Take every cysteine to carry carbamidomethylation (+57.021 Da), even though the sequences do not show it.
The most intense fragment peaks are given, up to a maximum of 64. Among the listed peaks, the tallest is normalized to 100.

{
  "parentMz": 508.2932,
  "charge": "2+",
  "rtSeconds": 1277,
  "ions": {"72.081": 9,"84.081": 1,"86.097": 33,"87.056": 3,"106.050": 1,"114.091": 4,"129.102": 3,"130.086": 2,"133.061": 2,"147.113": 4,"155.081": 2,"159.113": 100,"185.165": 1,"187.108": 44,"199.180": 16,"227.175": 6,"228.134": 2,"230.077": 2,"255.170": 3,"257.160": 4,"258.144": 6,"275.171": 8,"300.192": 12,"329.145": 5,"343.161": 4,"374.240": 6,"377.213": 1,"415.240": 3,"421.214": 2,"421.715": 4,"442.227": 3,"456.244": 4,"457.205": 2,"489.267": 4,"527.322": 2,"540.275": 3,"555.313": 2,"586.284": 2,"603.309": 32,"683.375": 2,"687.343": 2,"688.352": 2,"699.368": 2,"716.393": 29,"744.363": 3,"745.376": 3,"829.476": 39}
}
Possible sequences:
  SVLNIDNLK (confidence 0.85)
  SVLINDNLK (confidence 0.15)
The peaks leave doubt about the order of one residue pair.
Elemental formula: C44H78N12O15
Precursor error: +0.9 ppm
Matched intensity: 72%
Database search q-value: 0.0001
Protein match: Uncharacterized protein (NEZAVI_LOCUS7140, A0A9P0MK53)
Residues: 267-275
Residues the ladder does not order: S1-V2, N4-I5, N7-L8
Fragment assignments (best match): 159.113 a2 | 187.108 b2 | 829.476 y7 | 86.097 immonium L/I | 716.393 y6 | 300.192 b3 | 72.081 immonium V | 374.240 y3 | 489.267 y4 | 343.161 internal NID | 456.244 internal LNID | 147.113 y1 | 87.056 immonium N | 415.240 y7^2+ | 129.102 y1-H2O | 228.134 internal LN | 130.086 y1-NH3 | 230.077 internal DN | 527.322 b5 | 457.205 internal NIDN | 699.368 y6-NH3 | 84.081 immonium K-NH3

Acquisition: Sample: Nezara viridula. Salivary glands from four mature females dissected, crushed and sonicated in extraction buffer; reduced, alkylated, cleaned up with a 2D Clean-Up Kit, digested in solution with trypsin; LC-MS/MS on Q Exactive Plus, positive ion mode. Proteolytic enzyme: trypsin. Tandem mass spectra were obtained on Q Exactive Plus.